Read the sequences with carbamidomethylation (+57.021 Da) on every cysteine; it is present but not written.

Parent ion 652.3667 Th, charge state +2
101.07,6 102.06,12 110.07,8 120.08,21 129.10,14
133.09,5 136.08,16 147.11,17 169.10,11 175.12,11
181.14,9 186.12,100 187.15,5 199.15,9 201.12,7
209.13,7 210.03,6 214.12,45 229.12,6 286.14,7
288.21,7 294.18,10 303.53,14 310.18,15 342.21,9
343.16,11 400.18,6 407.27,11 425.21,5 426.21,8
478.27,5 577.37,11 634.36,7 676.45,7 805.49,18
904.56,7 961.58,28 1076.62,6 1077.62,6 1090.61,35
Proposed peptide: NVEGVEVGILFK
Match probability: 99%
PTMs: none
Calculated mass: 1302.7184 Da
Precursor mass error: +0.4 ppm
Matched intensity: 68%
Cleavages seen: 9 of 11
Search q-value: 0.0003
From protein: Bifunctional oligoribonuclease/PAP phosphatase NrnA (KB449_14415, A0ABT6TJZ1)
Observed mass: 1302.719 Da
Order not fixed by the main ion series: N1-V2, G8-I9
Fragment matches:
a2 186.12
b2 214.12
y10 1090.61
y9 961.58
F immonium 120.08
y7 805.49
y1 147.11
y1-H2O 129.10
E immonium 102.06
y3 407.27
b3 343.16
y5 577.37
y2 294.18
VEG internal 286.14
y6 676.45
VE-CO internal 201.12
y8 904.56
b4 400.18
VE internal 229.12

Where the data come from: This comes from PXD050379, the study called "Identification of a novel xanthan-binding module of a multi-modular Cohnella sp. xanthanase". Organism: Cohnella sp. Conditions of this sample: strain: 56 VKM B-36720; genome: JAZDQE000000000; material: culture supernatant (secretome); extract: in-gel tryptic digest. Proteolytic enzyme: trypsin. Note that the data were acquired on Q Exactive HF with HCD fragmentation.